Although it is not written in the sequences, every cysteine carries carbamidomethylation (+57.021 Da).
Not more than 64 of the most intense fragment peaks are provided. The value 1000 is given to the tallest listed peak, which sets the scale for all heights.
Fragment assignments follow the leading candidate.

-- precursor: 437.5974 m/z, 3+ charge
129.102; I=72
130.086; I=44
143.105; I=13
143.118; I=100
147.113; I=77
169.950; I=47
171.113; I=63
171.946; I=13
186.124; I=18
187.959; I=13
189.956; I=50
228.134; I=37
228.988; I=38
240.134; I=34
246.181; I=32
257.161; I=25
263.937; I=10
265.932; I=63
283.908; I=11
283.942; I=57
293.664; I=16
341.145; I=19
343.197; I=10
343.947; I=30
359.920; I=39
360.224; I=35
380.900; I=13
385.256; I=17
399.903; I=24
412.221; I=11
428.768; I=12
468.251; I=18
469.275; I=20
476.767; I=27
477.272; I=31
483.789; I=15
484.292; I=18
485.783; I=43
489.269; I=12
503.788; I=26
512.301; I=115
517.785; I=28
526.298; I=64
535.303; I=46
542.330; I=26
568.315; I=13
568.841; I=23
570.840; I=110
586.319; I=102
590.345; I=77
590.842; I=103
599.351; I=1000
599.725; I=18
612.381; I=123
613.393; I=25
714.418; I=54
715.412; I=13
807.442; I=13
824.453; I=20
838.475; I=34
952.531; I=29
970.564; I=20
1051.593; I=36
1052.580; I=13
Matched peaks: 599.351 y11++, 570.840 y10++, 590.842 y11-NH3++, 586.319 y5+, 143.118 a2+, 590.345 y11-H2O++, 147.113 y1+, 129.102 y1-H2O+, 171.113 b2+, 714.418 y6+, 130.086 y1-NH3+, 485.783 y8++, 228.134 b3+, 360.224 y3+, 246.181 y2+, 477.272 y8-NH3++, 542.330 y9++, 257.161 int. NK[+14.0157], 399.903 y11+++, 970.564 y8+, 341.145 int. PEN, 385.256 int. NK[+14.0157]K, 293.664 y5++, 568.315 y5-H2O+, 489.269 y4+, 428.768 y7++, 343.197 y3-NH3+
ID: IGGINK[+14.0157]KPENVK (probable)
Mods: methylation on K6 | Monoisotopic mass: 1309.7718 Da | Intensity explained: 65% | Bonds covered: 11 of 11 | Neutral mass: 1309.770 Da

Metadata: Recorded for this sample: organism: Metallosphaera javensis; material: whole cells; treatment: none (host monoculture). The enzyme used for digestion was trypsin. The fragmentation method was HCD, and the measurements were made on Orbitrap Exploris 480.